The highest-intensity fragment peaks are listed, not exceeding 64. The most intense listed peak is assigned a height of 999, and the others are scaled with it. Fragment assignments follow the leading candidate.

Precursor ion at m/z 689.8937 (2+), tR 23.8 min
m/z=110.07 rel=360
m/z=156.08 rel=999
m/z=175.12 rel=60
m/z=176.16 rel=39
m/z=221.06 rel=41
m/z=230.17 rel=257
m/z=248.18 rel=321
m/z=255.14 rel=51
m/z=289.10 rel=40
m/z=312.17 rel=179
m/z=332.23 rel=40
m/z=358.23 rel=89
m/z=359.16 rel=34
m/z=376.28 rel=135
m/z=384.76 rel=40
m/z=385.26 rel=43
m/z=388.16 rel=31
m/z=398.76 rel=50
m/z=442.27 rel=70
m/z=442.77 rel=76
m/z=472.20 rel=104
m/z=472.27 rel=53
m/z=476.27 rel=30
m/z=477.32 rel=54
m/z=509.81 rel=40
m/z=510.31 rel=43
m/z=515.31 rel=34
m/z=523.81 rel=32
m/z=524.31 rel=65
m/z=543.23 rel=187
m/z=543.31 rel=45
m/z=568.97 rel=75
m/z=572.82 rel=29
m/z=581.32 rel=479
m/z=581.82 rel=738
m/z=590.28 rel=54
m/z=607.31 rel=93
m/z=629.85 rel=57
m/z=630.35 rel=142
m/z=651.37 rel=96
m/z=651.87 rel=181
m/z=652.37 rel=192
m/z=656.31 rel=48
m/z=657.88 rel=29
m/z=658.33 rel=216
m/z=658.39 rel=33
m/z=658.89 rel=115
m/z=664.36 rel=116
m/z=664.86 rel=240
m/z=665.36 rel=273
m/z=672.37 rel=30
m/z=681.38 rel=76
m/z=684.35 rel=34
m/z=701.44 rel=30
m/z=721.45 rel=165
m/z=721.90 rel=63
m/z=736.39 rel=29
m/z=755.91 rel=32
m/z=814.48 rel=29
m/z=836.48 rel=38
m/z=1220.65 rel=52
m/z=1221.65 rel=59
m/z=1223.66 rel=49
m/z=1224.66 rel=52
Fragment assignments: {"y(1)": 376.28, "y(2)": 477.32, "y(4)": 721.45, "y(5)": 836.48, "b(1)": 358.23, "b(2)": 472.27, "b(3)": 543.31, "b(4)": 658.33, "a(3)": 515.31, "prec-NH3(2+)": 681.38, "whole tag": 230.17}
Suggested sequence: [TMT6plex]-QNADMLTK[TMT6plex]
Probability correct: 0.90
Close rivals: none
Mods: a TMT 6/10/11-plex tag on the N-terminus and a TMT 6/10/11-plex tag on K8
Chemical formula: C53[13C]8H105N13[15N]2O18S
Protein match: Pyruvate:ferredoxin oxidoreductase (nifJ, A0ABX6NC80)
Protein positions: 951-958
Organism: Oceanidesulfovibrio marinus
Residues the ladder does not order: M5-L6

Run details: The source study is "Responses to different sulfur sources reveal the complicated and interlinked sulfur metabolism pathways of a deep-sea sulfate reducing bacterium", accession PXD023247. Derived from Oceanidesulfovibrio marinus. Conditions of this sample: run type: fraction series; strain: CS1; material: cells. Digestion was done with trypsin. Run on Q Exactive Plus, fragmented with HCD.